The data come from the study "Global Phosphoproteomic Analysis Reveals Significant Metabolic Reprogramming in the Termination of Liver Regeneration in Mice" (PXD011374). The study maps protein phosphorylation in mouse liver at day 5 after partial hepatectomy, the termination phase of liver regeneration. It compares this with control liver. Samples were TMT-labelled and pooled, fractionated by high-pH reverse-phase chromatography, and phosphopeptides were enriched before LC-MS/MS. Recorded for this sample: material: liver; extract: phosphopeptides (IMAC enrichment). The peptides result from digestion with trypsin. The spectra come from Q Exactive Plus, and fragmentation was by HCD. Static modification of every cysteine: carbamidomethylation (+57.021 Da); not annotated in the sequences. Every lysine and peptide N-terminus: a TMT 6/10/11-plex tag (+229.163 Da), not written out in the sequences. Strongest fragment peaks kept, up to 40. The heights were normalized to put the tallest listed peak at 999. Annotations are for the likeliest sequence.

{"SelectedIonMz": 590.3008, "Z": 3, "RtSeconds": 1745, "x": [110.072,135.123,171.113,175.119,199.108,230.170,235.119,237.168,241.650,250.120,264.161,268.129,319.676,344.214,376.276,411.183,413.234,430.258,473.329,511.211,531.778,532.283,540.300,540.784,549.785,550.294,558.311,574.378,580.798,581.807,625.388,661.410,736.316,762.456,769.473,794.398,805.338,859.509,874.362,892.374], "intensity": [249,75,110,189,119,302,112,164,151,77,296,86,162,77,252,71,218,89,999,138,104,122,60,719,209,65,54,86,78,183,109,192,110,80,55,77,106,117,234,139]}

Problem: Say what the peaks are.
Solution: 376.276 [y1 +K], 473.329 [y2 +P], 237.168 [y2^2], 574.378 [y3 +T], 661.410 [y4 +S], 762.456 [y5 +T], 859.509 [y6 +P], 430.258 [y6^2], 344.214 [b1 +N], 511.211 [b2 +S[Phospho]], 413.234 [b2-H3PO4], 805.338 [b5-H2O], 892.374 [b6-H2O], 171.113 [internal-PT-CO], 199.108 [internal-PT], 230.170 [tag ion]

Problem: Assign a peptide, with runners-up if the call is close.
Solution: NS[Phospho]PQSSPTSTPK (0.99)

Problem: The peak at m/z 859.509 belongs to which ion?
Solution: The peak at m/z 859.509 comes from y6, that is, the last 6 residues (PTSTPK), charge 1+.

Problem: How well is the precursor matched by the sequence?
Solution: m/z (calc) = 590.3009; error = -0.2 ppm.

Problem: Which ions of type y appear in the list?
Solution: y1, y2, y3, y4, y5 and y6.

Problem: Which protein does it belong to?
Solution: Influenza virus NS1A-binding protein homolog (Ivns1abp, Q920Q8), residues 321 to 332.